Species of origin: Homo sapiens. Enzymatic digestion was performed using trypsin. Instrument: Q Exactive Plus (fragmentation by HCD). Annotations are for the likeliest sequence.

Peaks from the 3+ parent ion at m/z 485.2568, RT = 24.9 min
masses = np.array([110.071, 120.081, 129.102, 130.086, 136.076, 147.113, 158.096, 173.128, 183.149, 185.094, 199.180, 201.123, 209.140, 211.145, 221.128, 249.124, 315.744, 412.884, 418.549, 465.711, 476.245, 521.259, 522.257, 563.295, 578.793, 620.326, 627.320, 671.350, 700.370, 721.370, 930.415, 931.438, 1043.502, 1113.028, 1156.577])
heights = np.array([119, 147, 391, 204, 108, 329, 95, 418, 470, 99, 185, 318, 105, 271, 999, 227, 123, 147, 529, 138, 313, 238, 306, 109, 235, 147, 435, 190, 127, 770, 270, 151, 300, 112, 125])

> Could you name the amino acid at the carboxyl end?
Residue: lysine (K).

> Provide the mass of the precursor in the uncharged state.
Mass (neutral) 1452.749 Da, computed as (m/z − 1.00728) × 3.

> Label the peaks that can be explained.
110.071 -> Imm-H; 129.102 -> y1-18; 130.086 -> y1-17; 147.113 -> y1; 173.128 -> a2; 201.123 -> b2; 418.549 -> y11^3+; 465.711 -> y8^2+; 522.257 -> y9^2+; 563.295 -> y5; 578.793 -> y10^2+; 627.320 -> y11^2+; 700.370 -> y6; 930.415 -> y8; 1043.502 -> y9; 1156.577 -> y10

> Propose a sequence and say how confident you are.
ISPLIDDHSSLEK - 99%